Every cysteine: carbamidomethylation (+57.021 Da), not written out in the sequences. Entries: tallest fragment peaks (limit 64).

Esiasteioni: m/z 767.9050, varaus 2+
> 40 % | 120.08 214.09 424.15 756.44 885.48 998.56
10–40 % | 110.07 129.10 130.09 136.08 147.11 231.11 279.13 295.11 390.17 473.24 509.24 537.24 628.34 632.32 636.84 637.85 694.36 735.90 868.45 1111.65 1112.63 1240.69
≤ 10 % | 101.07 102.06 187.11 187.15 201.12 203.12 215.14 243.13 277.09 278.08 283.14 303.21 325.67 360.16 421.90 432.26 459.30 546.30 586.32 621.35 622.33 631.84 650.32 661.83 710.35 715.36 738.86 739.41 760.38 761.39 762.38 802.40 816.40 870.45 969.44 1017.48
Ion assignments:
ion	m/z
y1	147.11
y2	303.21
y3	432.26
y4	546.30
y6	756.44
y7	885.48
y8	998.56
y9	1111.65
y10	1240.69
y11 2+	694.36
b2	295.11
b3	424.15
b4	537.24
b5	650.32
y1-H2O	129.10
y1-NH3	130.09
y6-NH3	739.41
y7-NH3	868.45
b2-CH4SO	231.11
b3-CH4SO	360.16
b4-CH4SO	473.24
b5-H2O	632.32
a4	509.24
a5	622.33
precursor-CH4SO 2+	735.90
internal EL-CO	215.14
internal EL	243.13
internal M(+15.99)E	277.09
internal M(+15.99)EL	390.17
imm E	102.06
imm F	120.08
Proposed peptides:
1. FM(+15.99)ELLEPLNERK, 0.99
Modified residues: oxidation on M2
Formula: C68H111N17O21S
Mass error: +6.1 ppm
Intensity explained: 70%
Protein: Spectrin beta chain, non-erythrocytic 1 (SPTBN1, Q01082)
Protein positions: 1467-1478
Taxon: Homo sapiens

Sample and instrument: Material from Homo sapiens was analysed. Experimental condition: method: Q Exactive, LC-MS/MS. The proteins were cleaved with trypsin. For these spectra the fragmentation method was HCD.